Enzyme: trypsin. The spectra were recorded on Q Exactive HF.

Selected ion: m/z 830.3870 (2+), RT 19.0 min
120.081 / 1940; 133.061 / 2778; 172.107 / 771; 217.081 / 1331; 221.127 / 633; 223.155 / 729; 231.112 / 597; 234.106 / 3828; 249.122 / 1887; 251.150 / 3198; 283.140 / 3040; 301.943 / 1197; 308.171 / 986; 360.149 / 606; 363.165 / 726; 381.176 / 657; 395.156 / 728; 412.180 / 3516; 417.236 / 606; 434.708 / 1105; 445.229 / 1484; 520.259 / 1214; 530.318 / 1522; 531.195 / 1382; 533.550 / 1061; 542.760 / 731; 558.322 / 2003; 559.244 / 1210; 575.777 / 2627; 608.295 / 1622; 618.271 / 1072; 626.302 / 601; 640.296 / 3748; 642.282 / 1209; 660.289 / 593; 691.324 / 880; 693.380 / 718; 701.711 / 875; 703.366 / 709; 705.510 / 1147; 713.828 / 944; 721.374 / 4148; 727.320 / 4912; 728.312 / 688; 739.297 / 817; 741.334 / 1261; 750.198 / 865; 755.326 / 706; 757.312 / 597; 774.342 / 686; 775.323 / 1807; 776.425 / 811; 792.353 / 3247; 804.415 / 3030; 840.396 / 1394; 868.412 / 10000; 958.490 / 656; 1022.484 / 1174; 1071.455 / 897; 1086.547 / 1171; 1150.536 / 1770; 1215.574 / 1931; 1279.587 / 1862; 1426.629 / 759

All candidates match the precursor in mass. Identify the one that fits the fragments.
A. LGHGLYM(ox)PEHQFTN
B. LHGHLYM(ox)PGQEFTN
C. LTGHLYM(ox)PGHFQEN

The answer is B, LHGHLYM(ox)PGQEFTN. Per candidate, the matched b and y ions number 9 for A, 17 for B and 1 for C.

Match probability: 90%
Matched peaks: 868.412 -> b7+ | 721.374 -> b6+ | 234.106 -> y2+ | 640.296 -> b11++ | 412.180 -> int PGQE | 792.353 -> y7+ | 251.150 -> b2+ | 283.140 -> int PGQ | 804.415 -> b7-CH4SO+ | 133.061 -> y1+ | 575.777 -> b10++ | 558.322 -> b5+ | 120.081 -> Imm-F | 249.122 -> int FT | 1279.587 -> b11+ | 775.323 -> y7-NH3+ | 1150.536 -> b10+ | 530.318 -> a5+ | 445.229 -> b4+ | 217.081 -> y2-NH3+ | 1022.484 -> b9+ | 1086.547 -> b10-CH4SO+ | 434.708 -> b7++ | 308.171 -> b3+ | 713.828 -> b12++ | 223.155 -> a2+ | 363.165 -> y3-H2O+ | 693.380 -> a6+ | 703.366 -> b6-H2O+ | 774.342 -> y7-H2O+ | 381.176 -> y3+ | 958.490 -> b9-CH4SO+ | 221.127 -> int FT-CO | 417.236 -> a4+ | 231.112 -> int FT-H2O